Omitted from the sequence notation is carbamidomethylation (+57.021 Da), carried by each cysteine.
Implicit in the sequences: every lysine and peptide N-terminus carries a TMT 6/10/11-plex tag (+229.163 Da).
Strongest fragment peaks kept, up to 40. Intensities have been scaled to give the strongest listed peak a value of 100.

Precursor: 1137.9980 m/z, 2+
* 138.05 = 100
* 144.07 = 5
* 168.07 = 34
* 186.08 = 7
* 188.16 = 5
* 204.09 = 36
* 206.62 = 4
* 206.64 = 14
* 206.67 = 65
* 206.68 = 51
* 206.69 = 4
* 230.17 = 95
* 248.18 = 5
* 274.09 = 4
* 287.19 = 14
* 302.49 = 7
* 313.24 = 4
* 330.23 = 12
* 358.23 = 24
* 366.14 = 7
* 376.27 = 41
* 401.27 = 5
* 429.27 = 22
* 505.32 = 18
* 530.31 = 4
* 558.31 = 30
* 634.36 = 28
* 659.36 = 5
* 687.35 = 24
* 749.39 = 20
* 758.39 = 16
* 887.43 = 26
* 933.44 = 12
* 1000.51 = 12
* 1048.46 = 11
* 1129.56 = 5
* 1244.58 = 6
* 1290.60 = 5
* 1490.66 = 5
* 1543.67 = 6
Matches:
  GAAEEAELEDS(+79.97)DDEEK (almost certain)
Chemical formula: C84[13C]8H146N19[15N]2O43P; Intensity explained: 55%; Bond coverage: 14 of 15; Taxon: Homo sapiens; Measured neutral mass: 2273.981 Da; Order taken from the database: S11-D12
Interpreted peaks: whole tag = 230.17, b1 = 287.19, a2 = 330.23, b2 = 358.23, y1 = 376.27, a3 = 401.27, b3 = 429.27, y2 = 505.32, a4 = 530.31, b4 = 558.31, y3 = 634.36, a5 = 659.36, b5 = 687.35, y4 = 749.39, b6 = 758.39, b7 = 887.43, y6-H3PO4 = 933.44, b8 = 1000.51, y7-H3PO4 = 1048.46, b9 = 1129.56, b10 = 1244.58, y11-H3PO4 = 1490.66

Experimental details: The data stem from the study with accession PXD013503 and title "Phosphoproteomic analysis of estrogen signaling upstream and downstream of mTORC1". Sample: Homo sapiens. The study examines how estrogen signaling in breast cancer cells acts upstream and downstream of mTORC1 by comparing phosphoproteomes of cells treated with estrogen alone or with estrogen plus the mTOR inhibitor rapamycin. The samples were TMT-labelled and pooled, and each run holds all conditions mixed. Sample details: strain: MCF-7; material: cells; mixed conditions: estrogen; estrogen plus rapamycin. What were the spectra measured on? Q Exactive.